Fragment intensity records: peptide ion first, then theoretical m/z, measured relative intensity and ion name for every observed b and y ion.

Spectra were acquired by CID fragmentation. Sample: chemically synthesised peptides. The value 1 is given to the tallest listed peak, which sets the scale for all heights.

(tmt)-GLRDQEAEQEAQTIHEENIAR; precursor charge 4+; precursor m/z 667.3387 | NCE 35
1456.7229 = 0.010 <b11>
1281.6545 = 0.020 <y11>
1210.6174 = 0.010 <y10>
1128.5847 = 0.020 <b8>
1082.5588 = 0.100 <y9>
999.5421 = 0.020 <b7>
998.4720 = 0.060 <y17^2+>
981.5112 = 0.170 <y8>
899.9603 = 0.360 <b14^2+>
869.9214 = 0.470 <y15^2+>
868.4272 = 1.000 <y7>
843.4182 = 0.620 <b13^2+>
834.4028 = 0.850 <y14^2+>
831.4120 = 0.260 <b20^3+>
807.7330 = 0.160 <b19^3+>
799.4623 = 0.020 <b5>
794.0544 = 0.110 <y20^3+>
792.8944 = 0.510 <b12^2+>
769.8815 = 0.180 <y13^2+>
732.0240 = 0.360 <b17^3+>
731.3682 = 0.710 <y6>
728.8651 = 0.640 <b11^2+>
705.8522 = 0.050 <y12^2+>
704.3260 = 0.010 <y18^3+>
693.3466 = 0.830 <b10^2+>
689.0098 = 0.210 <b16^3+>
671.4038 = 0.030 <b4>
645.9956 = 0.940 <b15^3+>
641.3309 = 0.190 <y11^2+>
628.8253 = 0.280 <b9^2+>
623.2975 = 0.050 <y16^3+>
605.8124 = 0.060 <y10^2+>
602.3256 = 0.340 <y5>
580.2833 = 0.010 <y15^3+>
564.7960 = 0.320 <b8^2+>
556.6043 = 0.470 <y14^3+>
541.7831 = 0.160 <y9^2+>
513.5901 = 0.020 <y13^3+>
500.2747 = 0.070 <b7^2+>
491.2592 = 0.130 <y8^2+>
473.2831 = 0.140 <y4>
470.9039 = 0.010 <y12^3+>
464.7561 = 0.060 <b6^2+>
434.7172 = 0.560 <y7^2+>
427.8897 = 0.010 <y11^3+>
400.2757 = 0.020 <b2>
359.2401 = 0.030 <y3>
336.2055 = 0.130 <b4^2+>
327.8419 = 0.010 <y8^3+>
287.1917 = 0.030 <b1>
278.6920 = 0.020 <b3^2+>
246.1561 = 0.020 <y2>

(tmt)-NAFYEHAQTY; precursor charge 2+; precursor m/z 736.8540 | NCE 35
1062.5206 = 0.240 <b7>
991.4835 = 0.230 <b6>
911.3893 = 0.020 <y7>
854.4246 = 0.280 <b5>
748.3260 = 0.010 <y6>
725.3820 = 0.050 <b4>
646.3171 = 0.440 <b9^2+>
619.2834 = 0.060 <y5>
595.7932 = 1.000 <b8^2+>
562.3187 = 0.060 <b3>
531.7639 = 0.350 <b7^2+>
496.2454 = 0.380 <b6^2+>
482.2245 = 0.050 <y4>
415.2502 = 0.020 <b2>
411.1874 = 0.020 <y3>
344.2131 = 0.010 <b1>
283.1288 = 0.020 <y2>

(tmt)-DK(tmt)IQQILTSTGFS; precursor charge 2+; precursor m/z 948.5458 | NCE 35
1551.8944 = 0.070 <y12>
1485.9041 = 0.030 <b9>
1398.8721 = 0.120 <b8>
1297.8243 = 0.310 <b7>
1184.7404 = 0.350 <b6>
1081.5524 = 0.010 <y10>
1071.6562 = 0.190 <b5>
953.4938 = 0.010 <y9>
896.0245 = 1.000 <b12^2+>
825.4352 = 0.020 <y8>
822.4902 = 0.820 <b11^2+>
815.5391 = 0.140 <b3>
793.9796 = 0.140 <b10^2+>
776.4508 = 0.180 <y12^2+>
743.4557 = 0.130 <b9^2+>
712.3512 = 0.070 <y7>
702.4550 = 0.070 <b2>
699.9397 = 0.560 <b8^2+>
649.4158 = 0.630 <b7^2+>
599.2672 = 0.050 <y6>
592.8738 = 0.510 <b6^2+>
498.2195 = 0.020 <y5>
411.1874 = 0.010 <y4>
345.1971 = 0.060 <b1>

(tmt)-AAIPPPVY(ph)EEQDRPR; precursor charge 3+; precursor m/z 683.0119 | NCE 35
1619.7556 = 0.080 <b12>
1562.7000 = 0.020 <y12>
1465.6471 = 0.040 <y11>
1376.6700 = 0.030 <b10>
1368.5944 = 0.090 <y10>
1271.5416 = 0.030 <y9>
1247.6274 = 0.020 <b9>
1172.4731 = 0.100 <y8>
1118.5848 = 0.040 <b8>
936.9584 = 0.050 <b14^2+>
929.4435 = 0.030 <y7>
888.4320 = 0.270 <b13^2+>
875.5552 = 0.060 <b7>
873.9142 = 0.020 <y14^2+>
838.3956 = 0.040 <y13^2+>
800.4009 = 0.020 <y6>
781.8536 = 0.600 <y12^2+>
776.4868 = 0.020 <b6>
733.3272 = 0.410 <y11^2+>
671.3583 = 0.300 <y5>
636.2744 = 0.080 <y9^2+>
586.7402 = 0.070 <y8^2+>
582.3813 = 0.070 <b4>
543.2997 = 0.040 <y4>
485.3285 = 1.000 <b3>
465.2254 = 0.150 <y7^2+>
428.2728 = 0.190 <y3>
400.7041 = 0.080 <y6^2+>
372.2444 = 0.320 <b2>
336.1828 = 0.080 <y5^2+>
301.2073 = 0.110 <b1>
272.1717 = 0.130 <y2>
214.6400 = 0.150 <y3^2+>

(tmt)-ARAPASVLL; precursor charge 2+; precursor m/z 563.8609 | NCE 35
995.6199 = 0.030 <b8>
882.5359 = 0.210 <b7>
783.4675 = 0.040 <b6>
696.4354 = 0.010 <b5>
599.3763 = 0.020 <y6>
528.3455 = 0.020 <b3>
498.3136 = 1.000 <b8^2+>
457.3084 = 0.020 <b2>
441.7716 = 0.420 <b7^2+>
392.2374 = 0.060 <b6^2+>
348.7213 = 0.020 <b5^2+>
245.1860 = 0.050 <y2>

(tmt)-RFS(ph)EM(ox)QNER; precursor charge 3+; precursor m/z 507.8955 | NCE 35
1136.4078 = 0.010 <y8>
989.3394 = 0.010 <y7>
829.3807 = 0.030 <b4>
822.3411 = 0.250 <y6>
700.3381 = 0.010 <b3>
693.2985 = 0.260 <y5>
674.2838 = 1.000 <b8^2+>
609.7625 = 0.230 <b7^2+>
568.7075 = 0.020 <y8^2+>
552.7410 = 0.150 <b6^2+>
546.2631 = 0.520 <y4>
533.3397 = 0.030 <b2>
495.1733 = 0.040 <y7^2+>
488.7117 = 0.600 <b5^2+>
418.2045 = 0.290 <y3>
415.1940 = 0.520 <b4^2+>
411.6742 = 0.030 <y6^2+>
386.2713 = 0.070 <b1>
350.6727 = 0.250 <b3^2+>
347.1529 = 0.040 <y5^2+>
304.1616 = 0.110 <y2>
273.6352 = 0.020 <y4^2+>
267.1735 = 0.070 <b2^2+>
193.6393 = 0.120 <b1^2+>
175.1190 = 0.420 <y1>

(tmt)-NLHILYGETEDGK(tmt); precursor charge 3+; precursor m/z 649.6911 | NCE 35
1240.6259 = 0.040 <y9>
1169.6516 = 0.030 <b8>
1127.5417 = 0.150 <y8>
1040.6090 = 0.020 <b7>
983.5876 = 0.090 <b6>
964.4785 = 0.420 <y7>
907.4570 = 0.110 <y6>
820.5242 = 0.290 <b5>
786.3988 = 0.150 <b12^2+>
778.4144 = 0.530 <y5>
757.8881 = 0.780 <b11^2+>
707.4402 = 0.260 <b4>
700.3746 = 0.650 <b10^2+>
677.3668 = 0.570 <y4>
635.8533 = 0.480 <b9^2+>
620.8166 = 0.120 <y9^2+>
594.3561 = 0.330 <b3>
585.3295 = 1.000 <b8^2+>
564.2745 = 0.160 <y8^2+>
548.3242 = 0.790 <y3>
520.8082 = 0.340 <b7^2+>
492.2974 = 0.650 <b6^2+>
457.2972 = 0.110 <b2>
433.2972 = 0.640 <y2>
410.7657 = 0.610 <b5^2+>
389.7108 = 0.020 <y5^2+>
376.2757 = 0.100 <y1>
354.2237 = 0.660 <b4^2+>
344.2131 = 0.030 <b1>
297.6817 = 0.340 <b3^2+>

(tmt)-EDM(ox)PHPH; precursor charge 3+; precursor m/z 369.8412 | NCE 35
621.2751 = 0.150 <b3>
487.2412 = 0.410 <y4>
476.7234 = 0.110 <b6^2+>
474.2397 = 1.000 <b2>
428.1971 = 0.300 <b5^2+>
390.1884 = 0.070 <y3>
359.2128 = 0.120 <b1>
317.6419 = 0.360 <y5^2+>
253.1295 = 0.370 <y2>
244.1242 = 0.270 <y4^2+>
195.5979 = 0.050 <y3^2+>
156.0768 = 0.130 <y1>

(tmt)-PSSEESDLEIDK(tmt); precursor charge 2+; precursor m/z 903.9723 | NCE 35
1431.6688 = 0.189 <b11>
1316.6420 = 0.027 <b10>
1203.5579 = 0.162 <b9>
1177.6150 = 0.081 <y8>
1074.5153 = 0.054 <b8>
1048.5724 = 0.135 <y7>
961.5403 = 0.567 <y6>
846.4042 = 0.487 <b6>
759.3722 = 0.189 <b5>
733.4293 = 0.108 <y4>
630.3297 = 0.135 <b4>
604.3867 = 0.216 <y3>
501.2870 = 0.054 <b3>
491.3027 = 0.135 <y2>
376.2757 = 1.000 <y1>

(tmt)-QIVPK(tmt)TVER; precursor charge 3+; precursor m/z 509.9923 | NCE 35
1170.7407 = 0.010 <y8>
1057.6567 = 0.010 <y7>
958.5883 = 0.060 <y6>
677.4290 = 1.000 <b8^2+>
612.9077 = 0.170 <b7^2+>
585.8740 = 0.210 <y8^2+>
570.3813 = 0.120 <b3>
563.3734 = 0.180 <b6^2+>
529.3320 = 0.080 <y7^2+>
512.8496 = 0.010 <b5^2+>
479.7978 = 0.090 <y6^2+>
471.3128 = 0.180 <b2>
403.2299 = 0.010 <y3>
358.2288 = 0.130 <b1>
175.1190 = 0.140 <y1>

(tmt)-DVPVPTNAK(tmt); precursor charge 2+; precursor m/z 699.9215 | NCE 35
1054.6458 = 0.140 <y8>
1023.5672 = 0.040 <b8>
955.5774 = 1.000 <y7>
952.5301 = 0.030 <b7>
858.5247 = 0.050 <y6>
838.4872 = 0.020 <b6>
759.4562 = 0.880 <y5>
662.4034 = 0.030 <y4>
640.3867 = 0.440 <b4>
561.3558 = 0.070 <y3>
541.3184 = 0.130 <b3>
527.8265 = 0.020 <y8^2+>
447.3128 = 0.070 <y2>
444.2656 = 0.540 <b2>
380.2318 = 0.040 <y5^2+>
376.2757 = 0.090 <y1>
345.1971 = 0.700 <b1>

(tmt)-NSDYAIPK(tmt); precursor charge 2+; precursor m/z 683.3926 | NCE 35
1022.5720 = 0.040 <y7>
935.5400 = 0.030 <y6>
893.4566 = 0.640 <b6>
820.5130 = 0.330 <y5>
780.3726 = 0.360 <b5>
709.3354 = 0.100 <b4>
657.4497 = 0.070 <y4>
586.4125 = 0.080 <y3>
546.2721 = 0.520 <b3>
473.3285 = 1.000 <y2>
431.2452 = 0.030 <b2>
376.2757 = 0.080 <y1>
344.2131 = 0.050 <b1>